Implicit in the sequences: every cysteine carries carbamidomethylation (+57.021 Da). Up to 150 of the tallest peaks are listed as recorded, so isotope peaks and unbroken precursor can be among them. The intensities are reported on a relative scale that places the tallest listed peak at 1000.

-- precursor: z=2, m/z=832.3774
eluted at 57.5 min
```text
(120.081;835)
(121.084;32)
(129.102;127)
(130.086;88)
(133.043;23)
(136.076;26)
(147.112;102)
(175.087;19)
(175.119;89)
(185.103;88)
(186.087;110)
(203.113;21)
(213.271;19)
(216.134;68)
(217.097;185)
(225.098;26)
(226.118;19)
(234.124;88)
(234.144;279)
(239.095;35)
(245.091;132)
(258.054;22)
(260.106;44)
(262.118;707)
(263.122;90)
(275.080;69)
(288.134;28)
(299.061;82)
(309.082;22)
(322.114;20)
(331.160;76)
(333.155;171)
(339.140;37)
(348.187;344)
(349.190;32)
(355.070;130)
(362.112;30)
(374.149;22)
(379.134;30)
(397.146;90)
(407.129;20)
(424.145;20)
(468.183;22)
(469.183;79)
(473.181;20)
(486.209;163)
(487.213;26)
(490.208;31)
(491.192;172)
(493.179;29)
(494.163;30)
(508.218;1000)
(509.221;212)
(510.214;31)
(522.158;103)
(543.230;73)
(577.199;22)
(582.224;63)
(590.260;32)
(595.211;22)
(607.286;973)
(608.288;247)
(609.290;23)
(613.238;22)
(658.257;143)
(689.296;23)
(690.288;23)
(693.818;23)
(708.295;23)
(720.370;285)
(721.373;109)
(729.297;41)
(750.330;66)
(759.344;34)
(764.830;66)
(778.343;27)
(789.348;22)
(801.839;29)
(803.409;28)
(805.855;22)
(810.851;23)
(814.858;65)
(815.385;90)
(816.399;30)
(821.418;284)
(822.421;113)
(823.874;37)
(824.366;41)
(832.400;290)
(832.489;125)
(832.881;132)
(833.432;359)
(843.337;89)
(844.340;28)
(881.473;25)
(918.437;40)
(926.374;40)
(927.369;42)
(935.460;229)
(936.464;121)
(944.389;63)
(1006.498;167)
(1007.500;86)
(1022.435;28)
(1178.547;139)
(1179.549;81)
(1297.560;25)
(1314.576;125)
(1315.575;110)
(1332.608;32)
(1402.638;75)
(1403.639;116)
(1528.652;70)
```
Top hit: FNAH[Oxidation]GDANTIVCNSK
Confidence: 0.90
Modifications: oxidation on H4 | Calculated mass: 1662.7420 Da | Explained intensity: 76% | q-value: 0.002 | Stretches of unproven order: F1-N2
Identified fragments: 147.112 y_1+ +K; 234.144 y_2+ +S; 348.187 y_3+ +N; 508.218 y_4+ +C; 607.286 y_5+ +V; 720.370 y_6+ +I; 821.418 y_7+ +T; 935.460 y_8+ +N; 1006.498 y_9+ +A; 1178.547 y_11+ +GD; 1402.638 y_13+ +AH[Oxidation]; 262.118 b_2+ +FN; 333.155 b_3+ +A; 486.209 b_4+ +H[Oxidation]; 543.230 b_5+ +G; 658.257 b_6+ +D; 729.297 b_7+ +A; 843.337 b_8+ +N; 944.389 b_9+ +T; 129.102 y_1-H2O+; 130.086 y_1-NH3+; 216.134 y_2-H2O+; 331.160 y_3-NH3+; 490.208 y_4-H2O+; 491.192 y_4-NH3+; 590.260 y_5-NH3+; 803.409 y_7-H2O+; 918.437 y_8-NH3+; 1314.576 y_12-NH3+; 245.091 b_2-NH3+; 469.183 b_4-NH3+; 926.374 b_9-H2O+; 234.124 a_2+; 186.087 internal-NA; 225.098 internal-AH[Oxidation]; 260.106 internal-VC; 275.080 internal-CN; 339.140 internal-NAH[Oxidation]; 362.112 internal-CNS; 374.149 internal-VCN; 397.146 internal-AH[Oxidation]GD; 120.081 imm. F; 133.043 imm. C(cam); 121.084 imm. F M+1; 263.122 b_2+ M+1; 349.190 y_3+ M+1; 487.213 b_4+ M+1; 509.221 y_4+ M+1; 608.288 y_5+ M+1; 609.290 y_5+ M+2; 721.373 y_6+ M+1; 822.421 y_7+ M+1; 844.340 b_8+ M+1; 927.369 b_9-H2O+ M+1; 936.464 y_8+ M+1; 1007.500 y_9+ M+1; 1179.549 y_11+ M+1; 1315.575 y_12-NH3+ M+1; 1403.639 y_13+ M+1

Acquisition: Species of origin: Homo sapiens. Recorded for this sample: strain: LX-2; material: hepatic stellate cells (live-cell labeling); comparison: 10 µM DP-PT probe versus no-probe control. The enzyme used for digestion was trypsin. Peptides were fragmented with HCD and the spectra were recorded on Q Exactive.